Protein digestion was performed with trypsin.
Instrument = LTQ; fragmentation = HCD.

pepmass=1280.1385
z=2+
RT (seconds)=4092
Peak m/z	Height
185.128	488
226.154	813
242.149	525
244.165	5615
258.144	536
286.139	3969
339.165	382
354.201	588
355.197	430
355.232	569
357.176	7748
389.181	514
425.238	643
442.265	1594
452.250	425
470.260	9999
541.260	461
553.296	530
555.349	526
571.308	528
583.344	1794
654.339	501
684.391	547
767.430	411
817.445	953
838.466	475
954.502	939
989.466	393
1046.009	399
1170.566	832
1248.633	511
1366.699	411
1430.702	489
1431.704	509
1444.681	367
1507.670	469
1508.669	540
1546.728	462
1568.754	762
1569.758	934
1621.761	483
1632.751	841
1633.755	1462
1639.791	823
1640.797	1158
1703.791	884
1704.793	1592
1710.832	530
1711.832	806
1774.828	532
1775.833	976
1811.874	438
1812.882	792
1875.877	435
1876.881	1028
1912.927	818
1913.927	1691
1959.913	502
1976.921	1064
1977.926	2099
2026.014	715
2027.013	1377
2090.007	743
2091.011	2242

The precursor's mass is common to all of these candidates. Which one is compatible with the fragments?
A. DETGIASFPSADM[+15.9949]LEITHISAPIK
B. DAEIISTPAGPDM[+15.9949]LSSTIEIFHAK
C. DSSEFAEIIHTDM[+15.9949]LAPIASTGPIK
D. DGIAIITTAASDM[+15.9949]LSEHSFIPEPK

Answer: D
Number of matched b and y ions: 0 for A, 0 for B, 0 for C and 16 for D.

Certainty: 99%
Explained peaks: b5 at 470.260; b4 at 357.176; y2 at 244.165; b3 at 286.139; b19 13C at 1977.926; b6 at 583.344; y18-64 13C at 1913.927; a5 at 442.265; y15 13C at 1704.793; y14 13C at 1633.755; y19-64 13C at 2027.013; y15-64 13C at 1640.797; b19 at 1976.921; y16 13C at 1775.833; y7 at 817.445; y8 at 954.502; y14-64 13C at 1569.758; y15 at 1703.791; y14 at 1632.751; y10 at 1170.566; y15-64 at 1639.791; y18-64 at 1912.927; y2-18 at 226.154; y16-64 13C at 1711.832; y17-64 13C at 1812.882; y14-64 at 1568.754; b20 at 2090.007; y19-64 at 2026.014; int. GIAI at 355.232; b7 at 684.391; a3 at 258.144; y16 at 1774.828; y16-64 at 1710.832; a6 at 555.349; int. GIA at 242.149; y12 13C at 1431.704; y18-17 at 1959.913; y12 at 1430.702; int. IA at 185.128; b9-18 at 838.466; y17-64 at 1811.874; y17 at 1875.877; y3-18 at 355.197; b5-18 at 452.250; y12-64 at 1366.699; b8-18 at 767.430; b4-18 at 339.165